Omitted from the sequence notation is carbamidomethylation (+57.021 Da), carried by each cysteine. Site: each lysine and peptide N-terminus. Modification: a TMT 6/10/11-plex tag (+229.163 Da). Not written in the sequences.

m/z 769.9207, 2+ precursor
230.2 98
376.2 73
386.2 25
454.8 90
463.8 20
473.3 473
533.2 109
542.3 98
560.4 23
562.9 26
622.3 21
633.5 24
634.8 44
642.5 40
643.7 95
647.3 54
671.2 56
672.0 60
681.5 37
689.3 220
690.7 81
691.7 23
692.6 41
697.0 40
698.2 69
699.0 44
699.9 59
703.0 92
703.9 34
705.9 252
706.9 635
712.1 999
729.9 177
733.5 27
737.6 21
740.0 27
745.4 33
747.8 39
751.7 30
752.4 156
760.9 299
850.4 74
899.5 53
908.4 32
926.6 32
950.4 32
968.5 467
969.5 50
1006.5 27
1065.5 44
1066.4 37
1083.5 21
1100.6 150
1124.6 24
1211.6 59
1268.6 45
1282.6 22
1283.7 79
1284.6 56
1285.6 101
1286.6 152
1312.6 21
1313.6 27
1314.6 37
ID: SSERPLS[+79.9663]PK
Probability: 0.99
Modifications: phosphorylation on S7
Formula: C58[13C]8H114N15[15N]2O22P
Calculated monoisotopic mass: 1537.8271 Da
Intensity explained: 35%
Cleavages seen: 4 of 8
From protein: Rho guanine nucleotide exchange factor 6 (ARHGEF6, Q15052)
Location: 219-227
Neutral mass: 1537.827 Da
Peak identities: y2 473.3 | y5 850.4 | y6 1006.5 | b3 533.2 | b4 689.3 | b6 899.5 | y3-98 542.3 | y3-18 622.3 | y5-98 752.4 | y6-98^2 454.8 | y8-98 1124.6 | y8-98^2 562.9 | b2-18 386.2 | b7-98 968.5 | b8-98 1065.5 | precursor-18^2 760.9 | b7-98 13C 969.5

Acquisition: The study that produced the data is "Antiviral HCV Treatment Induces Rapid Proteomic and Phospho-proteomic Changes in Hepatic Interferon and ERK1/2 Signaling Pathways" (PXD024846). Species of origin: Homo sapiens. Lysates reduced, alkylated, methanol/chloroform precipitated, LysC/trypsin digested, TMT10plex labelled, pooled; Fe-NTA phosphopeptide enrichment; nanoLC C18 Orbitrap, SPS-MS3 (HCD) and a second HCD-MS2 ion-trap analysis. Experimental condition: material: liver biopsy; clinical group: chronic hepatitis C virus infection; treatment: before and after direct-acting antiviral therapy mixed in TMT plex. Data were collected on Orbitrap Fusion. The fragment scans are low resolution (about ±0.5 m/z).